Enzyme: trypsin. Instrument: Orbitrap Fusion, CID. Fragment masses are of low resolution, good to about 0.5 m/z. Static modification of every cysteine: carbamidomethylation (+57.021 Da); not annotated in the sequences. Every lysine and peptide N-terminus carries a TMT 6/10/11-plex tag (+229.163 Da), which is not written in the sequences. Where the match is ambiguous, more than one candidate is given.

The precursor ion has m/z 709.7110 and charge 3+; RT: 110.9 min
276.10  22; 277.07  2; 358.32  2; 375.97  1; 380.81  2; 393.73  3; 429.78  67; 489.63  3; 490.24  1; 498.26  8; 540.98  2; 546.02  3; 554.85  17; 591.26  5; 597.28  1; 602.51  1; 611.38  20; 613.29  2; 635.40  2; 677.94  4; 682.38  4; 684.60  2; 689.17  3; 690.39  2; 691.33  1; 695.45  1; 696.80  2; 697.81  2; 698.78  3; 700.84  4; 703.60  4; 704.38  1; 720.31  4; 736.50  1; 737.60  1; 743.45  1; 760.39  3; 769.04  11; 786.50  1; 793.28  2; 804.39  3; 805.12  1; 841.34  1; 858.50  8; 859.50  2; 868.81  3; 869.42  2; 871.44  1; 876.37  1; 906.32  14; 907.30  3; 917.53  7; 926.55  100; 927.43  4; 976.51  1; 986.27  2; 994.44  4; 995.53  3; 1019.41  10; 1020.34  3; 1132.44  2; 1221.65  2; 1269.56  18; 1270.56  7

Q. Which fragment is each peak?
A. 276.10 [y2]; 358.32 [a1]; 429.78 [b5++]; 498.26 [b6++]; 554.85 [b7++]; 591.26 [y5]; 611.38 [b8++]; 613.29 [b3-NH3]; 720.31 [y6]; 769.04 [b10++]; 804.39 [b11++]; 858.50 [b5]; 859.50 [b5 isotope]; 869.42 [b12++]; 906.32 [y7]; 907.30 [y7 isotope]; 917.53 [b13-H2O++]; 926.55 [b13++]; 995.53 [b6]; 1019.41 [y8]; 1020.34 [y8 isotope]; 1132.44 [y9]; 1221.65 [b8]; 1269.56 [y10]; 1270.56 [y10 isotope]

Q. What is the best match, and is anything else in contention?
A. RPFLDHLIWEAEDTR (0.99)

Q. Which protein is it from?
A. Laminin subunit beta-2 (LAMB2, P55268), residues 561 to 575.